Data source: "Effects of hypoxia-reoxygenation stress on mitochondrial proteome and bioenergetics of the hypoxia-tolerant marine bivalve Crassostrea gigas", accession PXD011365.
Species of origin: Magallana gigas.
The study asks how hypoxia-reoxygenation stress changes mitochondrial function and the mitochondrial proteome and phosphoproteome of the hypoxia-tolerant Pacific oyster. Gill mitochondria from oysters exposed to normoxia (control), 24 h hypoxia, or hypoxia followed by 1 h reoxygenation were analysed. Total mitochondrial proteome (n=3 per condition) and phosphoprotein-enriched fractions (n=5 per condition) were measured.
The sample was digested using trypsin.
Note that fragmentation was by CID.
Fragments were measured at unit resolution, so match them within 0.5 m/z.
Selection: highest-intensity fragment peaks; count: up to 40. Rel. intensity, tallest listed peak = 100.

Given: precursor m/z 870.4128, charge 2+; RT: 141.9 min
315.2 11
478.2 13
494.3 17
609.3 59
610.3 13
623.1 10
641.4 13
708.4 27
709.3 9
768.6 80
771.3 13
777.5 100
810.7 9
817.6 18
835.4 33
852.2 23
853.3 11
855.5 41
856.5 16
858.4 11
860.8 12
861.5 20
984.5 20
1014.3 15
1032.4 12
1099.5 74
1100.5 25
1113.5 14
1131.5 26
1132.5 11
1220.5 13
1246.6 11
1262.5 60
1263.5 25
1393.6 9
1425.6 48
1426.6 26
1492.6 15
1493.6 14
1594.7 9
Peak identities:
494.3: y4
609.3: y5 +D
708.4: y6 +V
855.5: y7 +F
984.5: y8 +E
1099.5: y9 +D
1262.5: y10 +Y
1425.6: y11 +Y
777.5: y12^2+ +Q
315.2: b3 +SVQ
478.2: b4 +Y
641.4: b5 +Y
1032.4: b8 +DEF
1131.5: b9 +V
1246.6: b10 +D
1393.6: b11 +F
1492.6: b12 +V
768.6: y12-18^2+
1113.5: b9-18
861.5: prec-18^2+
610.3: y5 isotope
709.3: y6 isotope
856.5: y7 isotope
1100.5: y9 isotope
1132.5: b9 isotope
1263.5: y10 isotope
1426.6: y11 isotope
1493.6: b12 isotope
Candidate peptides:
* SVQYYDEFVDFVTK 99%
Molecular formula: C82H114N16O26 | Monoisotopic mass: 1738.8090 Da | Error: +1.2 ppm | Measured neutral mass: 1738.811 Da | Residues whose order the peaks leave open: S1-V2, T13-K14